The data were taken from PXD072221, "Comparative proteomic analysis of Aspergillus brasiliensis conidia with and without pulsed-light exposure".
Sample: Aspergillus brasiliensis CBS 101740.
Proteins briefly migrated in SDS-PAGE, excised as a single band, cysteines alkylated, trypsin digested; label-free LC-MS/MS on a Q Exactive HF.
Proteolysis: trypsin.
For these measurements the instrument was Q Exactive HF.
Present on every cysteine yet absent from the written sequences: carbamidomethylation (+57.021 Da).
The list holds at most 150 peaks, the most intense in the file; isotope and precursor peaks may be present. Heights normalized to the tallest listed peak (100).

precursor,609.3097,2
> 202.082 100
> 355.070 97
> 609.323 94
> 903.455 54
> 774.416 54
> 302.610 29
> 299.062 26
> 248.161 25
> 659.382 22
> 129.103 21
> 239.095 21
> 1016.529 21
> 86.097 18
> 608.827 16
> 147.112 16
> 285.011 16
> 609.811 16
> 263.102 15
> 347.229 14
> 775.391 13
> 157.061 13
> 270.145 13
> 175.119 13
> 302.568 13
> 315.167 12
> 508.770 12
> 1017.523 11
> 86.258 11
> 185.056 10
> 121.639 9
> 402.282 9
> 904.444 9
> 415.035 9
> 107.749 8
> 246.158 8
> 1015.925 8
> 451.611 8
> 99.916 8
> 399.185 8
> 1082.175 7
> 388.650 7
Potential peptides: {"SNLEDEQVRK": "99%"}
Modified residues: none
Elemental formula: C49H84N16O20
Error: +0.1 ppm
Matched intensity: 39%
Backbone bonds with an ion: 6 of 9
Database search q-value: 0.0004
Protein match: Dienelactone hydrolase domain-containing protein (ASPBRDRAFT_45203, A0A1L9UE08)
Residues: 261-270
Taxon: Aspergillus brasiliensis
Annotation: 202.082 [b2], 903.455 [y7], 774.416 [y6], 659.382 [y5], 129.103 [y1-H2O], 1016.529 [y8], 86.097 [L/I immonium], 147.112 [y1], 315.167 [b3], 508.770 [y8^2+], 185.056 [b2-NH3], 402.282 [y3]